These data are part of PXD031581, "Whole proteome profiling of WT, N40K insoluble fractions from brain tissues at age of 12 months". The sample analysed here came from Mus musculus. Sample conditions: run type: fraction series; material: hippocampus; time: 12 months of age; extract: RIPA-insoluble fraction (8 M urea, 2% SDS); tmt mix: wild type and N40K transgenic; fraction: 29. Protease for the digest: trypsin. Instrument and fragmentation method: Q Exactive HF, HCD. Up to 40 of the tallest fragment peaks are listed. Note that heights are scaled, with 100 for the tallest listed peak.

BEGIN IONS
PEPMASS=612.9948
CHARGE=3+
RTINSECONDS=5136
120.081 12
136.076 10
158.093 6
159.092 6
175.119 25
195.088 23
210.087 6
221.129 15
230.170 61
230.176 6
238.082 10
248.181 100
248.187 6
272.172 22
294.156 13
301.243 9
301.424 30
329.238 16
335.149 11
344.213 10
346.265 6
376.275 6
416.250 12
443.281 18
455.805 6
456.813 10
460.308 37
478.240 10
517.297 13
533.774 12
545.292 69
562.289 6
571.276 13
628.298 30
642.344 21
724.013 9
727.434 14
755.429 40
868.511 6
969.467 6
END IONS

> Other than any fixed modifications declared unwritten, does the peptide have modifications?
Affirmative: a TMT 6/10/11-plex tag on the N-terminus and carbamidomethylation on C12.

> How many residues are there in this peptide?
Residue count: 13.

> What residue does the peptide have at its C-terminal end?
It is arginine (R).

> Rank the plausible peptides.
* [+229.1629]-WEPLLNNLGHVC[+57.0215]R 99%

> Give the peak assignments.
y1-NH3: 158.093
Imm-W: 159.092
y1: 175.119
intact tag: 230.170
int GHV: 294.156
y2: 335.149
b1: 416.250
a2: 517.297
b2: 545.292
y4: 571.276
y5: 628.298
b3: 642.344
a4: 727.434
b4: 755.429
b5: 868.511
y8: 969.467

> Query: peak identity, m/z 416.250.
m/z 416.250 = b1; the first residue (W), charge 1+.

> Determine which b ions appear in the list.
b1, b2, b3, b4 and b5.

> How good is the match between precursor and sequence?
The calculated value is m/z 612.9962, and the resulting error is -2.3 ppm.

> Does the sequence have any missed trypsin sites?
The peptide contains none.